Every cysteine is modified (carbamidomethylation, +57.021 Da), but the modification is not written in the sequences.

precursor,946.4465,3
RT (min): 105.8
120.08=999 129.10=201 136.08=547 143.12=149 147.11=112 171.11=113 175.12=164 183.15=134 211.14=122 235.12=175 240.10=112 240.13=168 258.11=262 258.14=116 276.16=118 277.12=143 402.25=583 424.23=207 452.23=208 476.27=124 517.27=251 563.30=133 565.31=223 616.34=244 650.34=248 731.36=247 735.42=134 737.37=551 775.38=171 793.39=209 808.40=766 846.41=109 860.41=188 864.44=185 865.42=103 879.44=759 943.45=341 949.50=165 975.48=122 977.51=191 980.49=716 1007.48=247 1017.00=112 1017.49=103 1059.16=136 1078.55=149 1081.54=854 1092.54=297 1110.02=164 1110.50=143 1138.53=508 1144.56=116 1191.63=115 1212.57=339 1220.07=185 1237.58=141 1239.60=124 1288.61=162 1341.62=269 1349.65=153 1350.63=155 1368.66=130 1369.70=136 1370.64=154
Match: EKLCYVALDFEQEMTTAASSSSLEK (prob. 0.99)
Modified residues: only the fixed ones | Chemical formula: C121H193N29O45S2 | Theoretical neutral mass: 2836.3147 Da | Mass error: +1.1 ppm | Explained intensity: 60% | Precursor neutral mass: 2836.318 Da | Order not fixed by the main ion series: E1-K2, L3-V6, S22-L23
Peak assignments:
120.08=999 [imm F] 129.10=201 [y1-H2O] 136.08=547 [imm Y] 143.12=149 [internal-VA-CO] 147.11=112 [y1] 171.11=113 [internal-VA] 175.12=164 [?] 183.15=134 [?] 211.14=122 [?] 235.12=175 [?] 240.10=112 [internal-EQ-H2O] 240.13=168 [b2-H2O] 258.11=262 [internal-EQ] 258.14=116 [b2] 276.16=118 [y2] 277.12=143 [internal-FE] 402.25=583 [?] 424.23=207 [?] 452.23=208 [?] 476.27=124 [y4] 517.27=251 [?] 563.30=133 [y5] 565.31=223 [?] 616.34=244 [?] 650.34=248 [y6] 731.36=247 [?] 735.42=134 [?] 737.37=551 [y7] 775.38=171 [b6-H2O] 793.39=209 [b6] 808.40=766 [y8] 846.41=109 [b7-H2O] 860.41=188 [?] 864.44=185 [b7] 865.42=103 [?] 879.44=759 [y9] 943.45=341 [?] 949.50=165 [?] 975.48=122 [?] 977.51=191 [b8] 980.49=716 [y10] 1007.48=247 [?] 1017.00=112 [?] 1017.49=103 [?] 1059.16=136 [?] 1078.55=149 [?] 1081.54=854 [y11] 1092.54=297 [b9] 1110.02=164 [?] 1110.50=143 [?] 1138.53=508 [?] 1144.56=116 [?] 1191.63=115 [?] 1212.57=339 [y12] 1220.07=185 [?] 1237.58=141 [?] 1239.60=124 [b10] 1288.61=162 [?] 1341.62=269 [y13] 1349.65=153 [?] 1350.63=155 [b11-H2O] 1368.66=130 [b11] 1369.70=136 [?] 1370.64=154 [?]

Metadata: Proteolysis was carried out with trypsin. Spectrometer: Q Exactive HF.